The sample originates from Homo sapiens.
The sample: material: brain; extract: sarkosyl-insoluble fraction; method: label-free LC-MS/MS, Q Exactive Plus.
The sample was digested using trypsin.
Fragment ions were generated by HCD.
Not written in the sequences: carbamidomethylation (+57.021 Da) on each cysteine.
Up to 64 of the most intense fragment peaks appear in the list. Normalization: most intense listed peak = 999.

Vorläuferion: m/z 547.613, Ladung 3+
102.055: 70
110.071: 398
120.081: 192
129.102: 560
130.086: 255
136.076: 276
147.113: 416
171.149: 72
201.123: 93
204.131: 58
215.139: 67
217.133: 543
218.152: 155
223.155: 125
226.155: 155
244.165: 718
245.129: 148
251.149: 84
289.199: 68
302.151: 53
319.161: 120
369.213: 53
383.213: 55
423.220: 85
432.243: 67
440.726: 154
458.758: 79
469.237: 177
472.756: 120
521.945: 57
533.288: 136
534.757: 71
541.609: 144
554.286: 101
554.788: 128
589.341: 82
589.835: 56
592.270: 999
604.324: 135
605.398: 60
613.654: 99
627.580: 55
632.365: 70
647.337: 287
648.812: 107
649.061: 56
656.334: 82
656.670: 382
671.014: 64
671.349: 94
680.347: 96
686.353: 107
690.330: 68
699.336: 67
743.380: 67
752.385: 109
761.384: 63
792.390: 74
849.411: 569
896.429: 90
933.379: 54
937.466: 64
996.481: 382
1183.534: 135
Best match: HIRVVCDGMDLTPK
Assignment confidence: 99%
Next best: none
Modified residues: only the fixed ones | Formula: C69H117N21O21S2 | Cleavages seen: 11 of 13 | Protein: Diacylglycerol kinase zeta (DGKZ, Q13574) | Species: Homo sapiens | Order taken from the database: V4-C6
Identified fragments: y1 (147.11); y2 (244.17); y7 (761.38); y13++ (752.39); b2 (251.15); b3++ (204.13); b6++ (383.21); b7++ (440.73); b8 (937.47); b8++ (469.24); b9++ (534.76); b10 (1183.53); b10++ (592.27); b11++ (648.81); b12++ (699.34); y1-H2O (129.10); y1-NH3 (130.09); y2-H2O (226.16); y6-H2O (686.35); y7-H2O (743.38); b12-H2O++ (690.33); a2 (223.16); p-H2O+++ (541.61); int(LT) (215.14); imm. H (110.07)